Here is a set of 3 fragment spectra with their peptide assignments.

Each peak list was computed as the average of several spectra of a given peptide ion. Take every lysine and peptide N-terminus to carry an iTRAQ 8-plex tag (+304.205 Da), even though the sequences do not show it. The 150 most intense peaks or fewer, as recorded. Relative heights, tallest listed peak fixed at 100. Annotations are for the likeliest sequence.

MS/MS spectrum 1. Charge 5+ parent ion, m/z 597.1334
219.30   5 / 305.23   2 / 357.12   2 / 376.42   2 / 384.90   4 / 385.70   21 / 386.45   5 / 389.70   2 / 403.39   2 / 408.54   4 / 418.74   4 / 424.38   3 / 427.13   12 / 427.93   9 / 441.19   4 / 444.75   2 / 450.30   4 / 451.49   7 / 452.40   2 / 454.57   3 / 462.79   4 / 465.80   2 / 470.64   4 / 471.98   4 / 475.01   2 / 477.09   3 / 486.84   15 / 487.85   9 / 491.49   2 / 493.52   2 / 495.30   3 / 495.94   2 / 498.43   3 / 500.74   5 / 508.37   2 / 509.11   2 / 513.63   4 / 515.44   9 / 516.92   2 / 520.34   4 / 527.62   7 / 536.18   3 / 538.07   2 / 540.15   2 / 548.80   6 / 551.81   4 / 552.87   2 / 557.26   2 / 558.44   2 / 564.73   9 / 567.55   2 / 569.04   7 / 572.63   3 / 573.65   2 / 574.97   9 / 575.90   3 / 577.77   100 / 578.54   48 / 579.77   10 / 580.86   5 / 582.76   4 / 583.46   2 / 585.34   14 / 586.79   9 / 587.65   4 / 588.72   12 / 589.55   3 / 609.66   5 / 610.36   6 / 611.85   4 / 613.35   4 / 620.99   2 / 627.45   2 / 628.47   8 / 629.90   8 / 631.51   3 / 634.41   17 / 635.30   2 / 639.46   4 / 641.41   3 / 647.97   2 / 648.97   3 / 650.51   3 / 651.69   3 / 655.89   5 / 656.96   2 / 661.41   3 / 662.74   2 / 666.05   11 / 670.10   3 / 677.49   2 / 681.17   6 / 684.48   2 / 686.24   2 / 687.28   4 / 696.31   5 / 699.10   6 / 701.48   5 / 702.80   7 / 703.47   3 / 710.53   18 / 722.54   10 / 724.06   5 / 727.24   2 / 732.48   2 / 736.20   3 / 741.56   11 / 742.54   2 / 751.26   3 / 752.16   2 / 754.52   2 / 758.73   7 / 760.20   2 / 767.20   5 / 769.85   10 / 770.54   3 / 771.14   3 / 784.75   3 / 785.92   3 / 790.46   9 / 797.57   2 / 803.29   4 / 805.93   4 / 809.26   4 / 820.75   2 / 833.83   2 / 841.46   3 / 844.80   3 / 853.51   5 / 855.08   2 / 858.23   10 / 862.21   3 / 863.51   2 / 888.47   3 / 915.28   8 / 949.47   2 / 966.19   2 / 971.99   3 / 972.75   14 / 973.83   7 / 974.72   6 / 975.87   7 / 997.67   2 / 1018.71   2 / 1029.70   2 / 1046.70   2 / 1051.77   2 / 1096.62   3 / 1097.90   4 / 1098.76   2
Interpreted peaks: 577.77 (y8++), 634.41 (y9++), 741.56 (y11++), 769.85 (y12++), 710.53 (y18+++), 853.51 (b5), 666.05 (b10++), 722.54 (b11++), 858.23 (b14++)
Top hit: FSTNVSGVYAIGDVIPGPMLAHK
How sure: high, 98%
Molecular formula: C122[13C]14H217N33[15N]2O37S
Calculated mass: 2980.6306 Da
Share of listed intensity explained: 23%
Cleavages seen: 6 of 22

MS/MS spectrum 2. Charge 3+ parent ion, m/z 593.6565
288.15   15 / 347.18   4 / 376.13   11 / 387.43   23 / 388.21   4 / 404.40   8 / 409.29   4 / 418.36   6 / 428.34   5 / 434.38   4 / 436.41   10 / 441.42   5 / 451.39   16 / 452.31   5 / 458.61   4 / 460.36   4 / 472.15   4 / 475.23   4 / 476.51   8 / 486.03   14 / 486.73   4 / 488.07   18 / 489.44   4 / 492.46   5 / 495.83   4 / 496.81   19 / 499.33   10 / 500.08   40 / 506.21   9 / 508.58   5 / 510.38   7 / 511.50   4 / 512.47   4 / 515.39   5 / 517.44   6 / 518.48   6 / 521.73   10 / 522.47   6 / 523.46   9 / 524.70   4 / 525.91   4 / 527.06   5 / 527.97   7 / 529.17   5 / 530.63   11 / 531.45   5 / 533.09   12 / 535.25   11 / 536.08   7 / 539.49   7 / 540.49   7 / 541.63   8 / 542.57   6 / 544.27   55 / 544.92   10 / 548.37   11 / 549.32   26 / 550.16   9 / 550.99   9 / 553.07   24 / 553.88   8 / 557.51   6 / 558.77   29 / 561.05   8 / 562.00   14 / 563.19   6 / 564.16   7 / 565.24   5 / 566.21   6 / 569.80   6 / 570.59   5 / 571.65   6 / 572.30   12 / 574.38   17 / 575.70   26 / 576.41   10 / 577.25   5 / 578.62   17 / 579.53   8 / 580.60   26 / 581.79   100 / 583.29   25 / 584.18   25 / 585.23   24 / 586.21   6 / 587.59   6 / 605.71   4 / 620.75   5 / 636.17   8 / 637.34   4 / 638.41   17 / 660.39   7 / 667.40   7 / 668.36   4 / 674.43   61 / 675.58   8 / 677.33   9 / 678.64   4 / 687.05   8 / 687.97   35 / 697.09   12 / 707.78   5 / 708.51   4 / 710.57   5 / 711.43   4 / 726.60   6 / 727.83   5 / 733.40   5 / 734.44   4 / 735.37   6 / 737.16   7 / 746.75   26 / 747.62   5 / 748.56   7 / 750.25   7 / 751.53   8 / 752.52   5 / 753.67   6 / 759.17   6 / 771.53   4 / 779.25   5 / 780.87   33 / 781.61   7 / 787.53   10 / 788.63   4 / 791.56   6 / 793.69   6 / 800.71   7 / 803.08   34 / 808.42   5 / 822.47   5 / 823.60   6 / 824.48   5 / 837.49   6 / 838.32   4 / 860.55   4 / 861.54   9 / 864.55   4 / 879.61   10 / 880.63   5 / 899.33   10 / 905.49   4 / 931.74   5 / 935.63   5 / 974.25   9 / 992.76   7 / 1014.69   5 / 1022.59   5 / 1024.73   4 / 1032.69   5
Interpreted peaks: 288.15 (y2), 387.43 (y3), 674.43 (y6), 787.53 (y7), 523.46 (y10++), 548.37 (b2), 677.33 (b3), 905.49 (b6), 496.81 (b7++), 697.09 (b11++), 803.08 (b13++), 544.27 (b8-H2O++), 687.97 (b11-H2O++), 675.58 (y6 iso1), 788.63 (y7 iso1)
Top hit: NEEGGNSISTVVLR
How sure: fairly high, 90%
Molecular formula: C67[13C]7H127N22[15N]O27
Calculated mass: 1777.9477 Da
Share of listed intensity explained: 20%
Cleavages seen: 9 of 13

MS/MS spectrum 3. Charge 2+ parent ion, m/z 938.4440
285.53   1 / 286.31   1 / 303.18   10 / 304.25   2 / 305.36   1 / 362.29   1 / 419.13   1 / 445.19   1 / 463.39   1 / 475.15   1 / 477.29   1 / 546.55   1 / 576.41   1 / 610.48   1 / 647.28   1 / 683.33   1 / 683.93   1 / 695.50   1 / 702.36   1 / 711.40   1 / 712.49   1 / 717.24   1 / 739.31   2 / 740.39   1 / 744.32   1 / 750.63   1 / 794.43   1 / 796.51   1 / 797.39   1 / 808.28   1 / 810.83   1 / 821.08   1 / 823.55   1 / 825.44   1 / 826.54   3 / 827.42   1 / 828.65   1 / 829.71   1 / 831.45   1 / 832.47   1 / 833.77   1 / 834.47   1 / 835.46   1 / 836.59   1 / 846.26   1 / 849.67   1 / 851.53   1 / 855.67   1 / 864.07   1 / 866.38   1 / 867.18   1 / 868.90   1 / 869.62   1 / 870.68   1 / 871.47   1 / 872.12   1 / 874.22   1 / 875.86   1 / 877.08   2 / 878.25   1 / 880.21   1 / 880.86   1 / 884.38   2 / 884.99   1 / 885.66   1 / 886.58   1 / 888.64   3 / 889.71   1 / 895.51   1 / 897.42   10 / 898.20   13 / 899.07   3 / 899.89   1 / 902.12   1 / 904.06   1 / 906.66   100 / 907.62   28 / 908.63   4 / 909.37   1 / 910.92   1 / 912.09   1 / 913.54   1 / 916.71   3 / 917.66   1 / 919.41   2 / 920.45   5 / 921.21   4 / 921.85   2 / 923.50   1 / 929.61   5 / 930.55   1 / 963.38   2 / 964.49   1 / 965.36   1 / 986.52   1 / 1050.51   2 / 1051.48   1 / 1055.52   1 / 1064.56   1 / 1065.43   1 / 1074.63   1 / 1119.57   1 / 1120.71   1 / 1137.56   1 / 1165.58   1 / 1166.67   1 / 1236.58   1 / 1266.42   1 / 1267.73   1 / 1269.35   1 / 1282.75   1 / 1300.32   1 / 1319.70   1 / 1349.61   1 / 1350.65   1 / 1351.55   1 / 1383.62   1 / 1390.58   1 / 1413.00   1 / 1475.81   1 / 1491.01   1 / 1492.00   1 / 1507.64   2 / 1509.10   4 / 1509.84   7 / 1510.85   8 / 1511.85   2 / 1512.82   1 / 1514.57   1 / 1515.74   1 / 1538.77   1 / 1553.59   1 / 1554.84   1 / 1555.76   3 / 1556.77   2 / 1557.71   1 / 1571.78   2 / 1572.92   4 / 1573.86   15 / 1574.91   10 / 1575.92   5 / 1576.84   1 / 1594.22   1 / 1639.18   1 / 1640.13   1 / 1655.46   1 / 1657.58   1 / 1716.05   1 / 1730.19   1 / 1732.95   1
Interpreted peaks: 303.18 (y2), 739.31 (y6), 826.54 (y7), 963.38 (y8), 1573.86 (b12), 1555.76 (b12-H2O), 929.61 (parent-H2O++), 740.39 (y6 iso1), 827.42 (y7 iso1), 964.49 (y8 iso1), 1556.77 (b12-H2O iso1), 1574.91 (b12 iso1)
Top hit: GTM(+15.99)TTTHSYTGDQR
How sure: fairly high, 90%
Molecular formula: C69[13C]7H122N23[15N]O29S
Calculated mass: 1874.8735 Da
Share of listed intensity explained: 16%
Cleavages seen: 4 of 13

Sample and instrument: Taxon: Arabidopsis thaliana. The spectra were recorded with CID fragmentation. Fragments were measured at unit resolution, so match them within 0.5 m/z.